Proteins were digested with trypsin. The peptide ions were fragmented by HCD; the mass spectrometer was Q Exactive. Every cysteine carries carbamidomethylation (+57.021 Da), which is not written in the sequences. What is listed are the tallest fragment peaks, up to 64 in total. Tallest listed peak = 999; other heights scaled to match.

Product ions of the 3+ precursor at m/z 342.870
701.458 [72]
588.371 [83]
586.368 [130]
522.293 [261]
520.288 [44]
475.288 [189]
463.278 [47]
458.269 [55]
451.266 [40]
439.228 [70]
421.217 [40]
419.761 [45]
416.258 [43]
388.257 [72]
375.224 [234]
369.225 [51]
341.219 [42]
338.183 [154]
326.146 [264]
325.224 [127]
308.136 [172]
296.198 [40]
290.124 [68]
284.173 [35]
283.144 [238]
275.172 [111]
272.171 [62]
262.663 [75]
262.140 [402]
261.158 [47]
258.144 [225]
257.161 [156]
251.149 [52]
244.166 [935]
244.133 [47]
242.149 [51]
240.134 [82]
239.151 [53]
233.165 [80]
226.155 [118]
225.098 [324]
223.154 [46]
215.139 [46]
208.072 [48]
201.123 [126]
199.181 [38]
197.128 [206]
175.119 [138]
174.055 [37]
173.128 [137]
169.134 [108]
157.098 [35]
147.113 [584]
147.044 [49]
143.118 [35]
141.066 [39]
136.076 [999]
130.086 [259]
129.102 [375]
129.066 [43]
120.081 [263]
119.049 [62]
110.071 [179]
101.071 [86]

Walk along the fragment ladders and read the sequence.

The precursor m/z of 342.870 at charge 3+ translates to a neutral mass of 1025.588 Da.

y series, read from the C-terminus, starting from water plus a proton (19.018):
y1 147.113: +128.095 = K
y2 275.172: +128.059 = Q
y3 388.257: +113.085 = L/I
y4 475.288: +87.031 = S
y5 588.371: +113.083 = L/I
y6 701.458: +113.087 = L/I
Intact peptide (MH+) less the final y ion: 325.14 = an open gap

The b ions, taken from the N-terminus, build up from a proton (1.007):
b? 326.146: +325.139 = an open gap
b? 439.228: +113.082 = L/I

That gives <325.139>LLSLQK; these steps do not settle the rest. I and L are not distinguished.

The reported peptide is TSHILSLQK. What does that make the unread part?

325.139 Da is TSH, whose residues add up to 325.139.
The whole peptide comes to 1025.587 Da, against 1025.588 measured.

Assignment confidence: near certain
What each peak is: 147.113: y1, 275.172: y2, 388.257: y3, 475.288: y4, 588.371: y5, 701.458: y6, 419.761: y7++, 463.278: y8++, 326.146: b3, 439.228: b4, 129.102: y1-H2O, 130.086: y1-NH3, 257.161: y2-H2O, 258.144: y2-NH3, 308.136: b3-H2O, 421.217: b4-H2O, 338.183: int. SHI, 451.266: int. SHIL, 101.071: Imm-Q, 110.071: Imm-H